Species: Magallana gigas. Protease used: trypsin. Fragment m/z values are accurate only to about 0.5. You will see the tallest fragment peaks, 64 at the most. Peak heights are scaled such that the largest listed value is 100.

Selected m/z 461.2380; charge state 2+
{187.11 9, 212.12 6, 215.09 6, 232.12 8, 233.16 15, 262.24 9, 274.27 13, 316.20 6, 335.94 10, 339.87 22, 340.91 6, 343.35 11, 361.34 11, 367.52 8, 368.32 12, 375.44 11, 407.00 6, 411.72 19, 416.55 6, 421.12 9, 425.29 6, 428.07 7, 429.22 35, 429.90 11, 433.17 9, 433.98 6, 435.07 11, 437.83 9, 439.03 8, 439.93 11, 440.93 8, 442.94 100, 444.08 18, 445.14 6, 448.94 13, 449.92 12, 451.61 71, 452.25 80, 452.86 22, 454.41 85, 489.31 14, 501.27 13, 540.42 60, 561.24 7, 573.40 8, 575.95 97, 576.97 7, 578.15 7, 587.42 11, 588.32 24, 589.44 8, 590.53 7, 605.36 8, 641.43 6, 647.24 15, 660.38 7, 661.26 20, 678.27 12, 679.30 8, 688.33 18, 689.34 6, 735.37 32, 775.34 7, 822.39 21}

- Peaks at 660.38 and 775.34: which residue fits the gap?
  That is a gap of 114.96, so it matches aspartate (D) (residue mass 115.03).

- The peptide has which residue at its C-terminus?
  Lysine, written K.

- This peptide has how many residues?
  Residues: 8.

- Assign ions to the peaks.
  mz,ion
262.24,y2 +DK
361.34,y3 +V
489.31,y4 +Q
588.32,y5 +V
735.37,y6 +M[+15.9949]
368.32,y6(2+)
822.39,y7 +S
411.72,y7(2+)
187.11,b2 +VS
433.17,b4 +M[+15.9949]V
561.24,b5 +Q
660.38,b6 +V
775.34,b7 +D
316.20,b3-18
452.25,precursor-18(2+)
589.44,y5 M+1

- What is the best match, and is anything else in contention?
  VSM[+15.9949]VQVDK
Probability correct: 99%

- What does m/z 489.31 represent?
  Ion y4 is the peak at m/z 489.31: the last 4 residues (QVDK), charge 1+.

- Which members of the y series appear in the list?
  y2, y3, y4, y5, y6 and y7.